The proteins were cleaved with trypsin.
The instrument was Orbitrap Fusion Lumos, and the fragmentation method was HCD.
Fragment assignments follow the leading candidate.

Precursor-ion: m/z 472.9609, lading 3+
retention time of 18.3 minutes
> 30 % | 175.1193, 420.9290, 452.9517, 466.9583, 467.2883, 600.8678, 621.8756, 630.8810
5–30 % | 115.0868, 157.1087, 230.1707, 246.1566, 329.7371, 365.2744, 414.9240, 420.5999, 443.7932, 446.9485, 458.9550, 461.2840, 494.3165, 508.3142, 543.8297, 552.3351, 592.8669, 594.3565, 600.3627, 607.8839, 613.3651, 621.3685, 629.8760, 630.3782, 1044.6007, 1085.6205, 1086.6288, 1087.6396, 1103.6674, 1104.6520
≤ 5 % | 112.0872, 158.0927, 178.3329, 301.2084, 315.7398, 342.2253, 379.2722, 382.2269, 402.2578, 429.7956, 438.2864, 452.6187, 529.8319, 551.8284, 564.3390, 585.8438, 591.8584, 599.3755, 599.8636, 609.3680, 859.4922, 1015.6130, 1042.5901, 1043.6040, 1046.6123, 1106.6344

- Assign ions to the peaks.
  175.1193 y1 +R | 402.2578 y3 +AR | 301.2084 b1 +(tmt)-A | 329.7371 b2 2+ +K(tmt) | 379.2722 b3 2+ +V | 443.7932 b4 2+ +E | 1015.6130 b5 +E | 508.3142 b5 2+ | 543.8297 b6 2+ +A | 157.1087 y1-H2O | 158.0927 y1-NH3 | 613.3651 b7-NH3 2+ | 466.9583 precursor-H2O 3+ | 467.2883 precursor-NH3 3+ | 112.0872 imm. R-NH3 | 230.1707 cleaved tag

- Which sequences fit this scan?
  (tmt)-AK(tmt)VEEARR, 0.99

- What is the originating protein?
  Plectin (PLEC, Q15149), residues 2153 to 2160.